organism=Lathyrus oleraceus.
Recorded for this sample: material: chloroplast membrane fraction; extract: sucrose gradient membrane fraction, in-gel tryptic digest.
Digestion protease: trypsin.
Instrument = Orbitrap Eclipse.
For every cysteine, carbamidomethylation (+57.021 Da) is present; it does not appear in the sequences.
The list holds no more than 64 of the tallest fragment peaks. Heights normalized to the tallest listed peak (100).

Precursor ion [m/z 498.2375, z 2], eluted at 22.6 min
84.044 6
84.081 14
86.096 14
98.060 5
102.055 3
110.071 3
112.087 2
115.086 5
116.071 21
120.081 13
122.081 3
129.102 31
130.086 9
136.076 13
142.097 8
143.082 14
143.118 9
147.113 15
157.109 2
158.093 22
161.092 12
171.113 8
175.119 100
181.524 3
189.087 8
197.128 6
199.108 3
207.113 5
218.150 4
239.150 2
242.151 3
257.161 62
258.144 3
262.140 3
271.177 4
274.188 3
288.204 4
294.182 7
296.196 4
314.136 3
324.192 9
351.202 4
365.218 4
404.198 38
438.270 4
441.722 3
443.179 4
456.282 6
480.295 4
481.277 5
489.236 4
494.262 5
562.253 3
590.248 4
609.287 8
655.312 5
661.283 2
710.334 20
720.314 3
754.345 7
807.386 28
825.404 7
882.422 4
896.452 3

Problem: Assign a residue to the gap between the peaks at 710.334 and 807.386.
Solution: The spacing comes out at 97.052. That corresponds to proline (P), residue mass 97.053.

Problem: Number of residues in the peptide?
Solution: The peptide has 9 residues.

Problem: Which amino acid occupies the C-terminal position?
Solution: That is lysine (K).

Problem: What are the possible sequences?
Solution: STPTDEFAK
Match probability: 99%

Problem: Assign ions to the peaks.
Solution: y1+ = 147.113, y2+ = 218.150, y3+ = 365.218, y4+ = 494.262, y5+ = 609.287, y6+ = 710.334, y7+ = 807.386, y7++ = 404.198, b2+ = 189.087, y1-H2O+ = 129.102, y1-NH3+ = 130.086, a2+ = 161.092, a3+ = 258.144, precursor-H2O++ = 489.236, int PTD = 314.136, int PTDE = 443.179, int PTDEF = 590.248, int PTDEFA = 661.283, imm. E-H2O = 84.044, imm. K-NH3 = 84.081, imm. E = 102.055, imm. F = 120.081

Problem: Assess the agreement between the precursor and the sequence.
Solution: m/z calculated: 498.2376. Resulting error: -0.3 ppm.

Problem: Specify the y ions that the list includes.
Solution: y1, y2, y3, y4, y5, y6 and y7.